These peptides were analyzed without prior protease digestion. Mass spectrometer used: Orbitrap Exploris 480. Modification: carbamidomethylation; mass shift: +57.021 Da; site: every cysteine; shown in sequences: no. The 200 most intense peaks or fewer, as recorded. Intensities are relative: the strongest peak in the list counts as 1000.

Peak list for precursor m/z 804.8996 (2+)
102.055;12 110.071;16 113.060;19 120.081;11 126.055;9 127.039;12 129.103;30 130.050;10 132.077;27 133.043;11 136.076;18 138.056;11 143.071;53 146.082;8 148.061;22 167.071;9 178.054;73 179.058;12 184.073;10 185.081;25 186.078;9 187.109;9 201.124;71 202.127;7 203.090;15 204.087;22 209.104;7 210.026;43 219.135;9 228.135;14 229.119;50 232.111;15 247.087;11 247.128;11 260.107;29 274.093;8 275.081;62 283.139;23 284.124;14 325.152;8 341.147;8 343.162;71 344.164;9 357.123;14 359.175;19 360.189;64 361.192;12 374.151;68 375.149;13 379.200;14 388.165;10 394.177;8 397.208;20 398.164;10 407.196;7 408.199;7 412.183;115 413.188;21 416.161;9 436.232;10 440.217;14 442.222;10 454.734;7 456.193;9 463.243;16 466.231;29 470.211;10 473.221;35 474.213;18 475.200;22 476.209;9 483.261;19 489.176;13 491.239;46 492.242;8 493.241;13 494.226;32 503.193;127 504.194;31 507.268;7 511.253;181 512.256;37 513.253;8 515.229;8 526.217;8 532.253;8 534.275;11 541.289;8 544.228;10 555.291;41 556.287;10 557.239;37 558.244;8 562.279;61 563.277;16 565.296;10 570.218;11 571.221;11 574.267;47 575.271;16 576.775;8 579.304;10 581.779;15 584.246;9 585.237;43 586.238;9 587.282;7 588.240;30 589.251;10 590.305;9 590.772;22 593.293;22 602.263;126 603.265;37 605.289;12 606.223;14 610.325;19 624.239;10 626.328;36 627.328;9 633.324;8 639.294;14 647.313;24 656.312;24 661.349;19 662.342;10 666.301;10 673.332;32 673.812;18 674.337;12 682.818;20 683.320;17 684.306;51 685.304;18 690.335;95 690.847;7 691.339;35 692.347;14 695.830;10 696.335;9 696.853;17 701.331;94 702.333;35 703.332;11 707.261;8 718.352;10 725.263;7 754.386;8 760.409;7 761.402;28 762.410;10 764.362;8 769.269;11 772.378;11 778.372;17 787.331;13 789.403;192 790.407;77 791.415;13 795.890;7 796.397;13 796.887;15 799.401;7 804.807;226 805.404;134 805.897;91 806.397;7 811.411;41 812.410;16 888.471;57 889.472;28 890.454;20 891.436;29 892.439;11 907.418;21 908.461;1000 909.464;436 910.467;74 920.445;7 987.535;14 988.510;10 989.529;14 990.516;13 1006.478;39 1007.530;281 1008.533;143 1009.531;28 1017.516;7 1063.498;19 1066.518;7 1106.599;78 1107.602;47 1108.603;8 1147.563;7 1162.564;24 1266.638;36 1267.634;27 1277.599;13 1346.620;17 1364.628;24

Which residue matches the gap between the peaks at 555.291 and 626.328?
Here the gap is 71.037, a match for alanine (A) with its residue mass of 71.037.

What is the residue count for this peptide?
A total of 15 residues.

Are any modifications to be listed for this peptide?
Nope.

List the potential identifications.
DLNCVVPGQAHAQVT, confident

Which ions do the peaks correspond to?
102.055	y1-H2O
110.071	Imm-H
133.043	Imm-C(cam)
201.124	a2
202.127	a2 13C
209.104	AH internal
219.135	y2
228.135	LN internal
229.119	b2
232.111	CV-CO internal
247.087	NC-CO internal
260.107	CV internal
275.081	NC internal
283.139	PGQ internal
325.152	b3-H2O
343.162	b3
344.164	b3 13C
359.175	CVV internal
374.151	NCV internal
388.165	LNC internal
408.199	QAHA internal
436.232	HAQV internal
454.734	y9++
473.221	NCVV internal
475.200	a4
491.239	PGQAH internal
492.242	PGQAH internal 13C
503.193	b4
504.194	b4 13C
555.291	y5
562.279	PGQAHA internal
563.277	PGQAHA internal 13C
574.267	a5
575.271	a5 13C
584.246	b5-H2O
585.237	b5-NH3
586.238	b5-NH3 13C
587.282	b11-H2O++
602.263	b5
603.265	b5 13C
626.328	y6
627.328	y6 13C
673.332	a6
674.337	a6 13C
684.306	b6-NH3
685.304	b6-NH3 13C
690.847	y13++
695.830	b13++
696.335	b13++ 13C
701.331	b6
702.333	b6 13C
703.332	b6 13C2
754.386	y7
795.890	prec-H2O++
796.397	prec-H2O++ 13C
811.411	y8
812.410	y8 13C
890.454	y9-H2O
891.436	y9-NH3
892.439	y9-NH3 13C
908.461	y9
909.464	y9 13C
910.467	y9 13C2
1007.530	y10
1008.533	y10 13C
1009.531	y10 13C2
1106.599	y11
1107.602	y11 13C
1108.603	y11 13C2
1266.638	y12
1267.634	y12 13C
Likely also present: LEKDYEEVGVDSVE, charge 2, m/z 805.88; its peaks: y1 148.061, y2 247.128, b8 1006.478, b9 1063.498, b10 1162.564, b11 1277.599, b12 1364.628